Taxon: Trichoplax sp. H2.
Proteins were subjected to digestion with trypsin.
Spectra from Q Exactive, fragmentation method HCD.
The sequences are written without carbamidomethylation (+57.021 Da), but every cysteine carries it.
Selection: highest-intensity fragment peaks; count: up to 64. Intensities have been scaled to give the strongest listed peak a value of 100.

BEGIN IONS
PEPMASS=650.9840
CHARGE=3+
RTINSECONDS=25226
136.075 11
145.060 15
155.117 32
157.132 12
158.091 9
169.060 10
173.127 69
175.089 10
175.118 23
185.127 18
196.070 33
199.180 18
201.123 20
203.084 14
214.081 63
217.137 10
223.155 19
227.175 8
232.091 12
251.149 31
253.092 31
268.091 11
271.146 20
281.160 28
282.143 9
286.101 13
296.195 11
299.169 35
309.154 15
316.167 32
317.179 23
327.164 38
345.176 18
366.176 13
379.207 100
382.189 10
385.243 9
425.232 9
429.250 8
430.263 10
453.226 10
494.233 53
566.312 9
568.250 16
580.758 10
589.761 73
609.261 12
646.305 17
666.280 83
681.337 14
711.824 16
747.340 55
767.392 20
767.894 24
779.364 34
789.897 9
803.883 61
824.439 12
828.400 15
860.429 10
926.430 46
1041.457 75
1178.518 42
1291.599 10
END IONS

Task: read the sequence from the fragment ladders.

For precursor m/z 650.9840 and charge 3+: neutral mass 1949.930 Da.

y ions read from the C-terminal end; the starting point is water plus a proton (19.018):
y1 175.118: +156.100 = R
y3 379.207: +204.089 = possibly F + G (order not shown)
y4 494.233: +115.026 = D
y5 609.261: +115.028 = D
y6 666.280: +57.019 = G
y7 779.364: +113.084 = L/I
y8 926.430: +147.066 = F
y9 1041.457: +115.027 = D
y10 1178.518: +137.061 = H
y11 1291.599: +113.081 = L/I
Subtract the last y ion from the whole peptide (MH+): 659.34 = residues left unassigned

b series, read from the N-terminus, beginning at a proton (1.007):
b2 145.060: +144.053 = possibly G + S (order not shown)
b3 232.091: +87.031 = S
b4 345.176: +113.085 = L/I

Across the two ladders, b 345.176 to the complement of y 1291.599: 315.17 = residues left unassigned

Partial sequence: [144.053 Da]SL[315.17 Da]LHDFLGDD[204.089 Da]R. L is written for L/I.

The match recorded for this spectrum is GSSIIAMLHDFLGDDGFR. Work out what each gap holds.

GS accounts for the 144.053 gap (calc. 144.053).
IAM accounts for the 315.17 gap (calc. 315.162).
GF accounts for the 204.089 gap (calc. 204.090).
Whole peptide: calculated 1949.931 Da, measured 1949.930.

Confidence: near certain, 99%
Fragment annotation: {"145.06": "b2", "157.13": "int. IA-CO", "158.09": "y1-NH3", "173.13": "int. SI-CO", "175.09": "int. AM-CO", "175.12": "y1", "185.13": "int. IA", "199.18": "int. II-CO", "201.12": "int. SI", "203.08": "int. AM", "214.08": "b3-H2O", "223.16": "int. LH-CO", "227.18": "int. II", "232.09": "b3", "251.15": "int. LH", "253.09": "int. HD", "316.17": "int. IAM", "317.18": "a4", "327.16": "b4-H2O", "345.18": "b4", "366.18": "int. LHD", "379.21": "y3", "382.19": "int. MLH", "385.24": "int. SIIA", "429.25": "int. IIAM", "453.23": "int. AMLH", "494.23": "y4", "580.76": "y10-H2O^2", "589.76": "y10^2", "609.26": "y5", "646.31": "y11^2", "666.28": "y6", "711.82": "y12^2", "747.34": "y13^2", "779.36": "y7", "803.88": "y14^2", "860.43": "y15^2", "926.43": "y8", "1041.46": "y9", "1178.52": "y10", "1291.60": "y11"}